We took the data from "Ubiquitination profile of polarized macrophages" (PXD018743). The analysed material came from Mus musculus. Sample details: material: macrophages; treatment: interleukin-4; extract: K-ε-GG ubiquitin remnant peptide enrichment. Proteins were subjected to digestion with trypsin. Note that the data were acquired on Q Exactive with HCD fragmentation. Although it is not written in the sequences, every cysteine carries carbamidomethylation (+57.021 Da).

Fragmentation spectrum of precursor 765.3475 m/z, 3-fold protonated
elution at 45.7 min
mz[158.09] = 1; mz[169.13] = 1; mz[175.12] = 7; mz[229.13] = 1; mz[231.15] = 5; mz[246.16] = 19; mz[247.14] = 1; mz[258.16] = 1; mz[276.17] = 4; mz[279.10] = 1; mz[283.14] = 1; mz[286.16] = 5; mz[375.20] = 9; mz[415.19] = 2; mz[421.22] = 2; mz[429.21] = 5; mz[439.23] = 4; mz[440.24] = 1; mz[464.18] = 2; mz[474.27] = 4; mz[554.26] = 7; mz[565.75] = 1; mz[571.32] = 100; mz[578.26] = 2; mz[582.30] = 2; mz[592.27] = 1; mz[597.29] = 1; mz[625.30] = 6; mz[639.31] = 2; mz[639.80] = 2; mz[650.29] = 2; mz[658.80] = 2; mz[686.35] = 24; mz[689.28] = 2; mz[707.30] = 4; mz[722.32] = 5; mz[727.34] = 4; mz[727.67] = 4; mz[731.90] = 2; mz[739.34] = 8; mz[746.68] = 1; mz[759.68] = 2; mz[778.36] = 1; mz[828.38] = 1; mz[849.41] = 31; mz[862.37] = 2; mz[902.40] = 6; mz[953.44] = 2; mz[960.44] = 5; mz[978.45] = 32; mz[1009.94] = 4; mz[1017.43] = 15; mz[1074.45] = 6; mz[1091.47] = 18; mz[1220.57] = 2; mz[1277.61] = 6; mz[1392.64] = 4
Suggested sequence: KFYDANYDGK(gg)EYDPVEAR [99%]
Modifications: a diglycine remnant of ubiquitin on K10; Precursor mass error: -3.5 ppm; Explained intensity: 84%; Backbone bonds with an ion: 16 of 17; Protein match: Microtubule-associated protein RP/EB family member 2 (Mapre2, Q8R001); Residues: 155-172; Organism: Mus musculus; Neutral mass: 2293.021 Da
Fragment ions: 175.12: y1 +R, 246.16: y2 +A, 375.20: y3 +E, 474.27: y4 +V, 571.32: y5 +P, 286.16: y5^2, 686.35: y6 +D, 849.41: y7 +Y, 978.45: y8 +E, 1277.61: y10 +GK(gg), 639.31: y10^2, 1392.64: y11 +D, 778.36: y12^2 +Y, 1009.94: y16^2, 276.17: b2 +KF, 439.23: b3 +Y, 554.26: b4 +D, 625.30: b5 +A, 739.34: b6 +N, 902.40: b7 +Y, 1017.43: b8 +D, 1074.45: b9 +G, 658.80: b10^2 +K(gg), 862.37: b13^2 +EYD, 158.09: y1-17, 229.13: y2-17, 258.16: b2-18, 421.22: b3-18, 722.32: b6-17, 650.29: b10-17^2, 759.68: p-17^3, 279.10: internal YD, 415.19: internal DGK(gg), 429.21: internal GK(gg)E, 464.18: internal YDAN, 578.26: internal YDGK(gg), 592.27: internal GK(gg)EY